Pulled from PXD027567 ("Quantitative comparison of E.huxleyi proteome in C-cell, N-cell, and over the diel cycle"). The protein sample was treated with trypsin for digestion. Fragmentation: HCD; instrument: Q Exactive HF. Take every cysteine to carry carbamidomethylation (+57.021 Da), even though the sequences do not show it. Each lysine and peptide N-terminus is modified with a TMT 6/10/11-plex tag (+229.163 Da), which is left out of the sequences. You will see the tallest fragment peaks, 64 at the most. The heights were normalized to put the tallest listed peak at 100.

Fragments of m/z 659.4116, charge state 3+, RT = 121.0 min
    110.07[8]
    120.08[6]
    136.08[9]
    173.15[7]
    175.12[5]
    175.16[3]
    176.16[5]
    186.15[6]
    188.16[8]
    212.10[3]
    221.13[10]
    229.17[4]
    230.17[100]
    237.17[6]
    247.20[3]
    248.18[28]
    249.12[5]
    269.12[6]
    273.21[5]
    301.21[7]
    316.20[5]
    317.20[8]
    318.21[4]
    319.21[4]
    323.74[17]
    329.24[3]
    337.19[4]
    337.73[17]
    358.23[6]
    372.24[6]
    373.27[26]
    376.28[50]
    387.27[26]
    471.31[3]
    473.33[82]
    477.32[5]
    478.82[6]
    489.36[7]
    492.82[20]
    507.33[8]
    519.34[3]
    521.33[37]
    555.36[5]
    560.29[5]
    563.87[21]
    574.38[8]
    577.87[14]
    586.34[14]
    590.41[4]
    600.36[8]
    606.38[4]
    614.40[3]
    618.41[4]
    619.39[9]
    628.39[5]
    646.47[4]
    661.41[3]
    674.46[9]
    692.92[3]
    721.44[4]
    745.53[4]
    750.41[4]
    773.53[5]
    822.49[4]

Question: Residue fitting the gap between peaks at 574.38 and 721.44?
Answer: A gap of 147.06 fits phenylalanine (F), residue mass 147.07.

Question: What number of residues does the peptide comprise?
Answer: It contains 12 residues.

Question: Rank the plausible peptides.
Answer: SKVPNGITFTPK (secure)

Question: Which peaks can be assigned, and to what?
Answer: y1 376.28 | y2 473.33 | y2^2+ 237.17 | y3 574.38 | y4 721.44 | y5 822.49 | b1 317.20 | b2 674.46 | b2^2+ 337.73 | b3 773.53 | b3^2+ 387.27 | b5^2+ 492.82 | b6^2+ 521.33 | b7^2+ 577.87 | b8^2+ 628.39 | b8-H2O^2+ 619.39 | b9-H2O^2+ 692.92 | a2 646.47 | a3 745.53 | internal-PN 212.10 | internal-TF-CO 221.13 | internal-TF 249.12 | internal-PNG 269.12 | imm. F 120.08 | whole tag 230.17

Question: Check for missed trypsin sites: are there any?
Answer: Missed sites: 1, after K2.

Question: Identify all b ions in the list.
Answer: b1, b2, b3, b5, b6, b7 and b8.

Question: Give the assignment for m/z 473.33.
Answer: m/z 473.33 is identified as y2, representing the last 2 residues (PK), charge 1+.